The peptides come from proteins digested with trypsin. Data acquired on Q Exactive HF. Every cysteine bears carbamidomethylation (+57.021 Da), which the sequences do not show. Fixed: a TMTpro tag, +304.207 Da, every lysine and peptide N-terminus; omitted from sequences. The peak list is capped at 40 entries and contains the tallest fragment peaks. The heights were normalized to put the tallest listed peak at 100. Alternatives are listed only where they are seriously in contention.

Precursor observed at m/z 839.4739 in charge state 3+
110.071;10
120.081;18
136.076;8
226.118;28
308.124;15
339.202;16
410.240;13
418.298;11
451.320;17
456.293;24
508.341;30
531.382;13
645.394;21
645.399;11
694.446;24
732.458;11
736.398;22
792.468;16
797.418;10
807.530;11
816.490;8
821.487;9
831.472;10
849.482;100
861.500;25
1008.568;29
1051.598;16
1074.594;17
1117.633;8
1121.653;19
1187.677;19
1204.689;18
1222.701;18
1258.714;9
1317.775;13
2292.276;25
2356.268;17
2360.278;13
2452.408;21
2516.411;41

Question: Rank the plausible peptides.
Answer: NILSEFITIEM[Oxidation]LFHGK [strong]

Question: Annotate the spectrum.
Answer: 110.07 [imm H] | 120.08 [imm F] | 451.32 [y1] | 508.34 [y2] | 645.40 [y3] | 732.46 [b4] | 792.47 [y4] | 861.50 [b5] | 1008.57 [b6] | 1117.63 [y7-CH4SO] | 1121.65 [b7] | 1204.69 [b8-H2O] | 1222.70 [b8] | 1258.71 [precursor^2+] | 1317.78 [b9-H2O] | 2516.41 [precursor]